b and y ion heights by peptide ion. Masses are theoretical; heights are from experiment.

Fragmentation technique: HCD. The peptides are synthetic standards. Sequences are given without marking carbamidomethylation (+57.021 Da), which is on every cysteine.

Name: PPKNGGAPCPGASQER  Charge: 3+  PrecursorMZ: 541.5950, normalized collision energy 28
[175.119]=14 <y1>|[311.669]=23 <b7^2>|[323.208]=27 <b3>|[360.195]=143 <b8^2>|[372.685]=755 <y7^2>
[440.211]=696 <b9^2>|[452.701]=19 <y8^2>|[488.737]=45 <b10^2>|[501.227]=241 <y9^2>|[517.248]=61 <b11^2>
[519.252]=115 <y4>|[552.766]=55 <b12^2>|[590.289]=218 <y5>|[622.331]=196 <b7>|[647.311]=142 <y6>
[744.363]=999 <y7>|[763.362]=29 <y15^2>|[879.414]=150 <b9>|[904.394]=27 <y8>

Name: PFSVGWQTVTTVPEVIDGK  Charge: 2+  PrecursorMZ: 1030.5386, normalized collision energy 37
[147.113]=93 <y1>|[204.134]=391 <y2>|[245.128]=413 <b2>|[319.161]=445 <y3>|[332.160]=542 <b3>
[431.229]=72 <b4>|[432.245]=281 <y4>|[488.250]=61 <b5>|[531.314]=182 <y5>|[660.356]=39 <y6>
[674.330]=89 <b6>|[757.409]=999 <y7>|[802.388]=65 <b7>|[856.477]=91 <y8>|[903.436]=46 <b8>
[957.525]=58 <y9>|[1058.573]=93 <y10>

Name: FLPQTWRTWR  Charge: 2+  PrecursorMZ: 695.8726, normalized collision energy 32
[175.119]=229 <y1>|[261.160]=72 <b2>|[361.198]=38 <y2>|[462.246]=41 <y3>|[565.796]=999 <y8^2>
[622.338]=106 <y9^2>|[905.474]=25 <y6>|[929.499]=19 <b7>|[1030.547]=18 <b8>|[1130.585]=104 <y8>
[1216.626]=70 <b9>

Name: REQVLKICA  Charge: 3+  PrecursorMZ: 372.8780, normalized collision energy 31
[250.086]=371 <y2>|[286.151]=613 <b2>|[363.170]=144 <y3>|[414.210]=999 <b3>|[491.265]=350 <y4>
[513.278]=311 <b4>|[514.289]=123 <b8^2>|[604.349]=256 <y5>|[626.362]=278 <b5>

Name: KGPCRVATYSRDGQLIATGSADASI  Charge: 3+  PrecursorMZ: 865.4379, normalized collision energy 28
[132.102]=164 <y1>|[219.134]=668 <y2>|[696.346]=169 <b12^2>|[788.886]=138 <b14^2>|[792.373]=116 <y9>
[845.428]=313 <b15^2>|[901.970]=702 <b16^2>|[937.489]=749 <b17^2>|[988.013]=331 <b18^2>|[1016.523]=217 <b19^2>
[1060.039]=151 <b20^2>|[1095.558]=239 <b21^2>|[1153.071]=999 <b22^2>|[1188.590]=577 <b23^2>

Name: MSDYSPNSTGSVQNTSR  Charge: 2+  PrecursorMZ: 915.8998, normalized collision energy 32
[175.119]=40 <y1>|[334.107]=254 <b3>|[477.242]=95 <y4>|[605.300]=89 <y5>|[624.302]=193 <y12^2>
[848.422]=208 <y8>|[949.470]=144 <y9>|[1036.502]=213 <y10>|[1150.545]=102 <y11>|[1247.597]=999 <y12>
[1334.630]=362 <y13>|[1569.649]=84 <b15>

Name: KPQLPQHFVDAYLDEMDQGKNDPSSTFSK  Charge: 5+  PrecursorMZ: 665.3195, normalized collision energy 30
[147.113]=88 <y1>|[226.155]=45 <b2>|[234.145]=125 <y2>|[354.214]=15 <b3>|[377.193]=161 <y7^2>
[381.213]=86 <y3>|[467.298]=54 <b4>|[482.261]=62 <y4>|[488.772]=126 <b8^2>|[538.306]=119 <b9^2>
[569.293]=148 <y5>|[584.286]=114 <y11^2>|[595.819]=360 <b10^2>|[631.338]=999 <b11^2>|[638.314]=47 <b16^3>
[648.315]=174 <y12^2>|[656.325]=186 <y6>|[692.409]=46 <b6>|[705.828]=361 <y13^2>|[712.870]=675 <b12^2>
[753.378]=330 <y7>|[769.412]=158 <b13^2>|[771.349]=198 <y14^2>|[826.925]=238 <b14^2>|[829.468]=30 <b7>
[835.870]=85 <y15^2>|[857.404]=41 <b22^3>|[868.405]=45 <y8>|[891.446]=154 <b15^2>|[893.383]=195 <y16^2>
[949.925]=37 <y17^2>|[982.448]=56 <y9>|[1167.564]=31 <y11>

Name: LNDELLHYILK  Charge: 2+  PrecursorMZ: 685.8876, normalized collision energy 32
[147.113]=820 <y1>|[228.134]=364 <b2>|[260.197]=999 <y2>|[343.161]=206 <b3>|[373.281]=246 <y3>
[472.204]=241 <b4>|[536.344]=329 <y4>|[572.324]=191 <y9^2>|[585.288]=139 <b5>|[629.346]=471 <y10^2>
[673.403]=476 <y5>|[786.487]=451 <y6>|[835.431]=198 <b7>|[899.571]=303 <y7>|[998.494]=459 <b8>
[1028.614]=173 <y8>|[1111.578]=454 <b9>|[1143.641]=442 <y9>|[1224.662]=130 <b10>|[1257.684]=173 <y10>

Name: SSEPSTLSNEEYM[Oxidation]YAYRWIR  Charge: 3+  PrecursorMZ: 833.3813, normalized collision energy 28
[175.071]=102 <b2>|[175.119]=75 <y1>|[304.114]=39 <b3>|[669.327]=35 <y9^2>|[733.848]=29 <y10^2>
[798.369]=101 <y11^2>|[855.391]=164 <y12^2>|[898.907]=635 <y13^2>|[955.449]=305 <y14^2>|[1005.973]=330 <y15^2>
[1049.489]=281 <y16^2>|[1098.015]=999 <y17^2>|[1162.512]=25 <b19^2>|[1162.536]=25 <y18^2>

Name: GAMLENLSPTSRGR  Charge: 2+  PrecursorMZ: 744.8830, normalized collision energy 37
[129.066]=42 <b2>|[175.119]=471 <y1>|[232.140]=203 <y2>|[260.106]=999 <b3>|[373.190]=182 <b4>
[380.707]=86 <y7^2>|[437.249]=172 <y8^2>|[494.270]=406 <y9^2>|[558.791]=121 <y10^2>|[615.333]=274 <y11^2>
[673.374]=216 <y6>|[680.854]=108 <y12^2>|[716.372]=80 <y13^2>|[760.406]=355 <y7>|[873.490]=119 <y8>
[987.533]=175 <y9>|[1116.576]=152 <y10>

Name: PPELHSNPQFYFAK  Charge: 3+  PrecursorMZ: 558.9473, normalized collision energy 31
[147.113]=370 <y1>|[218.150]=302 <y2>|[287.653]=301 <b5^2>|[324.155]=50 <b3>|[331.169]=187 <b6^2>
[365.218]=259 <y3>|[388.190]=468 <b7^2>|[436.717]=124 <b8^2>|[437.239]=195 <b4>|[450.734]=706 <y7^2>
[500.746]=451 <b9^2>|[528.282]=259 <y4>|[574.280]=558 <b10^2>|[619.801]=113 <y10^2>|[661.330]=114 <b6>
[675.350]=659 <y5>|[676.343]=386 <y11^2>|[775.373]=404 <b7>|[789.391]=789 <y13^2>|[803.409]=252 <y6>
[900.461]=999 <y7>|[1014.504]=168 <y8>|[1101.536]=268 <y9>|[1147.553]=38 <b10>|[1238.595]=40 <y10>